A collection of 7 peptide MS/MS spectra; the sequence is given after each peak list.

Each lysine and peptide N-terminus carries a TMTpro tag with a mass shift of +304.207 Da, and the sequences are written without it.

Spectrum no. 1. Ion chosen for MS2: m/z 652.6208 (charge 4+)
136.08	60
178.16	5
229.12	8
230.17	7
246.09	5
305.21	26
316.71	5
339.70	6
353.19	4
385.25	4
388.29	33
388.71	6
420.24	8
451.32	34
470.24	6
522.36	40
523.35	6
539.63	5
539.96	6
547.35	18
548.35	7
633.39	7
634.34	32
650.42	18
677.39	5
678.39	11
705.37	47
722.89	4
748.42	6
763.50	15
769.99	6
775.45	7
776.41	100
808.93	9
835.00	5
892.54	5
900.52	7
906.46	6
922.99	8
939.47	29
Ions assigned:
* 451.32 = y1 +K
* 522.36 = y2 +A
* 650.42 = y3 +Q
* 763.50 = y4 +L
* 892.54 = y5 +E
* 835.00 = y9^2
* 420.24 = b1 +D
* 634.34 = b3 +VD
* 705.37 = b4 +A
* 776.41 = b5 +A
* 939.47 = b6 +Y
* 808.93 = b9^2 +MNK
* 922.99 = b11^2 +VE
* 633.39 = y3-NH3
* 748.42 = a5
* 229.12 = int. VE
* 246.09 = int. MN
* 547.35 = int. NK
* 678.39 = int. MNK
* 136.08 = imm Y
* 305.21 = intact tag
Potential peptides:
* DVDAAYMNKVELQAK: 99%
Mods: only the fixed ones
Calculated mass: 2606.4560 Da
Precursor error: -0.7 ppm
Bond coverage: 11 of 14
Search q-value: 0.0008

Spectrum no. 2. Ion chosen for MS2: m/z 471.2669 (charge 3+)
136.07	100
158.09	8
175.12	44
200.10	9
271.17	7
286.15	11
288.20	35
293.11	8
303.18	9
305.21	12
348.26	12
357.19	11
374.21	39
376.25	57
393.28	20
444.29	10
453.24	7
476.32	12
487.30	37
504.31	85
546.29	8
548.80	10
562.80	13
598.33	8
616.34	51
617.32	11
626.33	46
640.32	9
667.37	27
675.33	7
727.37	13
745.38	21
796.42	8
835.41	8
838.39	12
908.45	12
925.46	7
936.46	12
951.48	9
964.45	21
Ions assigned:
* 175.12 = y1 +R
* 288.20 = y2 +I
* 546.29 = y4 +EE
* 675.33 = y5 +E
* 838.39 = y6 +Y
* 951.48 = y7 +L
* 562.80 = b6^2
* 158.09 = y1-NH3
* 271.17 = y2-NH3
* 136.07 = imm Y
* 305.21 = intact tag
Potential peptides:
* RLYEEEIR: 99%
Mods: only the fixed ones
Calculated mass: 1410.7792 Da
Precursor error: -0.2 ppm
Bond coverage: 6 of 7
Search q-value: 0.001

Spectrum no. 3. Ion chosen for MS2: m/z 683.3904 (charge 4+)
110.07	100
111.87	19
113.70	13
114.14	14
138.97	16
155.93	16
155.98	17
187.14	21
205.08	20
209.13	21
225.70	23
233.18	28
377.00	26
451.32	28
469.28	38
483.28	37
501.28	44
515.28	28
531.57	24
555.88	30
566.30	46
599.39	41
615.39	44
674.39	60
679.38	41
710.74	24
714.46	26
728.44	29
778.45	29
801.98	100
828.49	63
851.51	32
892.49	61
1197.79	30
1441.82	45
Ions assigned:
* 451.32 = y1 +K
* 555.88 = y4^2 +NLK
* 728.44 = y7^2 +TED
* 801.98 = y8^2 +F
* 851.51 = y9^2 +V
* 566.30 = b3 +GM[Oxidation]G
* 679.38 = b4 +L
* 778.45 = b5 +V
* 892.49 = b6 +N
* 515.28 = b7^2 +H
* 615.39 = b4-CH4SO
* 714.46 = b5-CH4SO
* 828.49 = b6-CH4SO
* 110.07 = imm H
Potential peptides:
* GM[Oxidation]GLVNHVFTEDNLKK: 99%
Mods: oxidation on M2
Calculated mass: 2729.5356 Da
Precursor error: -1.1 ppm
Bond coverage: 9 of 15
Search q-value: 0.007

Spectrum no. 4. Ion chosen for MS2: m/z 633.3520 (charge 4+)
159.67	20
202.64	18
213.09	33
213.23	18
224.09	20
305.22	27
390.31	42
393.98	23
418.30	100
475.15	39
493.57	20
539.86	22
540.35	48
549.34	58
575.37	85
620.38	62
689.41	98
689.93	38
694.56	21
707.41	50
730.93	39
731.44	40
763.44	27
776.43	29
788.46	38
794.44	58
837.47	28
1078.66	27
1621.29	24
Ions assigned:
* 539.86 = y7^2
* 575.37 = y8^2 +A
* 689.41 = y10^2 +DL
* 418.30 = b1 +I
* 549.34 = b2 +M
* 620.38 = b3 +A
* 707.41 = b4 +S
* 794.44 = b5 +S
* 776.43 = b5-H2O
* 390.31 = a1
* 213.09 = int. PD
* 475.15 = int. PDM[Oxidation]D
* 305.22 = intact tag
Potential peptides:
* IMASSPDM[Oxidation]DLATVSALRK: 90%
Mods: oxidation on M8
Calculated mass: 2529.3792 Da
Precursor error: -0.1 ppm
Bond coverage: 8 of 17
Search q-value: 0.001

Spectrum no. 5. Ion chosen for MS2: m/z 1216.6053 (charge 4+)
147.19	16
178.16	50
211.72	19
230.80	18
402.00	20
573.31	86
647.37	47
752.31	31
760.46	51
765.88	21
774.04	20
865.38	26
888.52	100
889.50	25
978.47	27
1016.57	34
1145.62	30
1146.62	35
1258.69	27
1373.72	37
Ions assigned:
* 752.31 = y6
* 865.38 = y7 +L
* 978.47 = y8 +I
* 647.37 = b3 +LDN
* 760.46 = b4 +L
* 888.52 = b5 +Q
* 1016.57 = b6 +Q
* 1145.62 = b7 +E
* 1258.69 = b8 +I
* 1373.72 = b9 +D
* 1146.62 = b7 iso1
Potential peptides:
* LDNLQQEIDFLTALYQAELSQM[Oxidation]QTQISETNVILSM[Oxidation]DNNR: 90%
Mods: oxidation on M22 and oxidation on M35
Calculated mass: 4862.3915 Da
Precursor error: +0.1 ppm
Bond coverage: 10 of 38
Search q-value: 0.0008

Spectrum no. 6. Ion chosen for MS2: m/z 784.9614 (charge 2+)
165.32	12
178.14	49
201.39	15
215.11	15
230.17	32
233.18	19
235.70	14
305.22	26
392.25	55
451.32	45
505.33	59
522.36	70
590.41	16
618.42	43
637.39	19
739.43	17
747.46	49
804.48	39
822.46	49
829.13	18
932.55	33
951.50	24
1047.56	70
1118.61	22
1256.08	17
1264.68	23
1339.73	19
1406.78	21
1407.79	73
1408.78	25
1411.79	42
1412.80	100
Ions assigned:
* 451.32 = y1 +K
* 522.36 = y2 +A
* 637.39 = y3 +D
* 822.46 = y5 +GQ
* 951.50 = y6 +E
* 392.25 = b1 +S
* 505.33 = b2 +L
* 618.42 = b3 +L
* 747.46 = b4 +E
* 804.48 = b5 +G
* 932.55 = b6 +Q
* 1047.56 = b7 +D
* 1118.61 = b8 +A
* 590.41 = a3
* 305.22 = intact tag
Potential peptides:
* SLLEGQDAK: 99%
Mods: only the fixed ones
Calculated mass: 1567.9067 Da
Precursor error: +1.0 ppm
Bond coverage: 8 of 8
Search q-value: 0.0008

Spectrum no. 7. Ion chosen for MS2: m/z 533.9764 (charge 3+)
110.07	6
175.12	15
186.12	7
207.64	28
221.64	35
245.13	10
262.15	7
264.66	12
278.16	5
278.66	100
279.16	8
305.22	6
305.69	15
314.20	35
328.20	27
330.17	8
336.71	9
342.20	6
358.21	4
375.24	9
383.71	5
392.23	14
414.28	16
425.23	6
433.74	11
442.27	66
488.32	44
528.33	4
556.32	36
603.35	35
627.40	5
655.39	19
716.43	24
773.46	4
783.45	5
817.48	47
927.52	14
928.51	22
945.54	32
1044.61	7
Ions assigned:
* 175.12 = y1 +R
* 262.15 = y2 +S
* 375.24 = y3 +I
* 488.32 = y4 +I
* 603.35 = y5 +D
* 716.43 = y6 +L
* 817.48 = y7 +T
* 945.54 = y8 +Q
* 1044.61 = y9 +V
* 442.27 = b1 +H
* 221.64 = b1^2
* 556.32 = b2 +N
* 278.66 = b2^2
* 655.39 = b3 +V
* 328.20 = b3^2
* 783.45 = b4 +Q
* 392.23 = b4^2
* 245.13 = y2-NH3
* 358.21 = y3-NH3
* 927.52 = y8-H2O
* 928.51 = y8-NH3
* 383.71 = b4-NH3^2
* 433.74 = b5-H2O^2
* 414.28 = a1
* 528.33 = a2
* 627.40 = a3
* 330.17 = int. TLD
* 342.20 = int. LDI
* 110.07 = imm H
* 305.22 = intact tag
Potential peptides:
* HNVQTLDIISR: 99%
Mods: only the fixed ones
Calculated mass: 1598.9065 Da
Precursor error: +0.5 ppm
Bond coverage: 10 of 10
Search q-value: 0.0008

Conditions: The sample was sourced from Homo sapiens. BFP immunoprecipitation, FASP digestion, TMT labelling, pooling, high-pH fractionation into six fractions; nanoLC C18 30 min gradient on Orbitrap Fusion Lumos, DDA with HCD MS2 and a targeted inclusion list. Sample conditions: strain: HAP1; material: cells; genotype: MTHFD1 K56R; extract: BFP pulldown. Proteins were subjected to digestion with trypsin. Instrument and fragmentation method: Orbitrap Fusion Lumos, HCD.